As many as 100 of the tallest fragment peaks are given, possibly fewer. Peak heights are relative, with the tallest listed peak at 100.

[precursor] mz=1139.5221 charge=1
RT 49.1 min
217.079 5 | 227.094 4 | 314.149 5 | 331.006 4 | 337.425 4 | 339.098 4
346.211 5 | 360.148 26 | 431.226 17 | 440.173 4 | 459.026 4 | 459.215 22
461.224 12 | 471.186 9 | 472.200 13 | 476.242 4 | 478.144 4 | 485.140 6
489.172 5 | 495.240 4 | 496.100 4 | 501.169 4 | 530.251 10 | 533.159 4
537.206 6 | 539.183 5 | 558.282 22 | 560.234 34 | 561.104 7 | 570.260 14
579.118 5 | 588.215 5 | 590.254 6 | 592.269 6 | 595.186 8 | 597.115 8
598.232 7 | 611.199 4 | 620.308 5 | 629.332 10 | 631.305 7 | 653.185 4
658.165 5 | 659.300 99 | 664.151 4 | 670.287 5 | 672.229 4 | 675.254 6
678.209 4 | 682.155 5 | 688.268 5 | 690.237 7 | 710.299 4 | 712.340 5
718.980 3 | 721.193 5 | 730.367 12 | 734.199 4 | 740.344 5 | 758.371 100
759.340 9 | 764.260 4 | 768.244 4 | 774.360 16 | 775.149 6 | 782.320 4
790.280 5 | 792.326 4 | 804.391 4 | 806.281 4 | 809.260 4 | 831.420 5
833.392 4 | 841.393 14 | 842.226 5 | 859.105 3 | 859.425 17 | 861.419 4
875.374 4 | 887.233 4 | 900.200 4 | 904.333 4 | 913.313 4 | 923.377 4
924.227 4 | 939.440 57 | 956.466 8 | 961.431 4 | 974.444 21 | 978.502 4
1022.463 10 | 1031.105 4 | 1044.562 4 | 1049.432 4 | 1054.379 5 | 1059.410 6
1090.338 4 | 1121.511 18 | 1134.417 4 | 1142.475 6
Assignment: AEPDFVVTDF
Probability: 0.99
Competing matches: -
PTMs: none; Calculated mass: 1138.5183 Da; Intensity explained: 41%; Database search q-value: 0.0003; Source protein: Ubiquitin-like modifier-activating enzyme 1 (UBA1, P22314); Position in protein: 311-320; Taxon: Homo sapiens; Neutral mass: 1138.515 Da; Order not shown by the fragments: A1-E2, P3-F5
Peak labels:
758.371  b7
659.300  b6
939.440  y8
560.234  b5
974.444  b9
1121.511  p-18
859.425  b8
730.367  a7
631.305  a6
346.211  int FVV
831.420  a8
217.079  int TD

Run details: The origin of the sample is Homo sapiens. Protease: none. Note that the instrument was Bruker Daltonics timsTOF series.